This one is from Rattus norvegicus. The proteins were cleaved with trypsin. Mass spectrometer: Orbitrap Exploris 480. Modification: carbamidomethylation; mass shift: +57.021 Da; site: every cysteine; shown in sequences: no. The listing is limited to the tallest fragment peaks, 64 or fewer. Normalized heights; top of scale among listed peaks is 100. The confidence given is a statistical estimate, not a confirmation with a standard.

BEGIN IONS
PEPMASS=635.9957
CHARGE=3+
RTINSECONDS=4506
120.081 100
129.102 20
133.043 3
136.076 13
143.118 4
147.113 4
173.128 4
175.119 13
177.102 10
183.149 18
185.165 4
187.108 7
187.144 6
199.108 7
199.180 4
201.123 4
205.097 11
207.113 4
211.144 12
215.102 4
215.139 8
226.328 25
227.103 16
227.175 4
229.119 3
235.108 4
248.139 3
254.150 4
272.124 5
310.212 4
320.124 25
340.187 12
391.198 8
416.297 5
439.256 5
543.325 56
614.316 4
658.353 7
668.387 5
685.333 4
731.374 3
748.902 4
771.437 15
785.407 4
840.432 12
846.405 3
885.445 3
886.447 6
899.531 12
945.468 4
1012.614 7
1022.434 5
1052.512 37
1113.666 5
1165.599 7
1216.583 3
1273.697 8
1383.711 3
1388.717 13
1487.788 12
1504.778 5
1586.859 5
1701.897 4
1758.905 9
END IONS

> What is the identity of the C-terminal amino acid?
R, that is, arginine.

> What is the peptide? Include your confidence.
FGDVVDCTLKLDPITGR
Confidence: 0.99

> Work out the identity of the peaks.
175.119: y1
543.325: y5
658.353: y6
771.437: y7
899.531: y8
1012.614: y9
1113.666: y10
1273.697: y11
1388.717: y12
1487.788: y13
1586.859: y14
1701.897: y15
1758.905: y16
205.097: b2
320.124: b3
177.102: a2
183.149: internal PI-CO
187.108: internal DV-CO
187.144: internal TL-CO
201.123: internal LD-CO
211.144: internal PI
215.102: internal DV
215.139: internal TL
229.119: internal LD
272.124: internal GDV
439.256: internal LDPI
120.081: Imm-F
133.043: Imm-C(cam)
Looks chimeric with: YASICQQNGIVPIVEPEILPDGDHDLKR, charge 5, m/z 636.13; its peaks: b2 235.108, y3 416.297, y5 668.387, y7 840.432, b9 1022.434, y9 1052.512, y10 1165.599, y13 1504.778